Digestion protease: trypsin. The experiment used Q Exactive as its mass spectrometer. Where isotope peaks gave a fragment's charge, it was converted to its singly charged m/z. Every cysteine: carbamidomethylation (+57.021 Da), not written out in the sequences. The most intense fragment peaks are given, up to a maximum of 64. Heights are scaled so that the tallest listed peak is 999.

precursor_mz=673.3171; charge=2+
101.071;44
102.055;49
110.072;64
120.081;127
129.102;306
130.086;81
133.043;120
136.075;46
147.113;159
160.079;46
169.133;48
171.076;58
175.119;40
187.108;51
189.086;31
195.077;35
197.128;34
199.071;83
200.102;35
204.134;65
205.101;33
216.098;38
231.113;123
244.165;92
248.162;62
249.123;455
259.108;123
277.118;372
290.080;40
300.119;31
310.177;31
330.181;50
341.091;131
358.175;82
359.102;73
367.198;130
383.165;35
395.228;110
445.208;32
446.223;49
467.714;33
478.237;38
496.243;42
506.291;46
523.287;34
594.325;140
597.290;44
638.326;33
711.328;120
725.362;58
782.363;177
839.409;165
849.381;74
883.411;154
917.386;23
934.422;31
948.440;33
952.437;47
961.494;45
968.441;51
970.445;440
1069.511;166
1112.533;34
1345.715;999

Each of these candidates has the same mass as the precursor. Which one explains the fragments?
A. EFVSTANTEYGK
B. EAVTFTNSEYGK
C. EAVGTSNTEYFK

It's A: EFVSTANTEYGK.

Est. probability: 99%
Explained peaks: 147.113 -> y1, 204.134 -> y2, 367.198 -> y3, 496.243 -> y4, 597.290 -> y5, 711.328 -> y6, 782.363 -> y7, 883.411 -> y8, 970.445 -> y9, 1069.511 -> y10, 277.118 -> b2, 129.102 -> y1-H2O, 130.086 -> y1-NH3, 187.108 -> y2-NH3, 478.237 -> y4-H2O, 952.437 -> y9-H2O, 259.108 -> b2-H2O, 358.175 -> b3-H2O, 445.208 -> b4-H2O, 102.055 -> a1, 249.123 -> a2, 171.076 -> int(ST-H2O), 189.086 -> int(ST), 216.098 -> int(NT), 120.081 -> imm F, 136.075 -> imm Y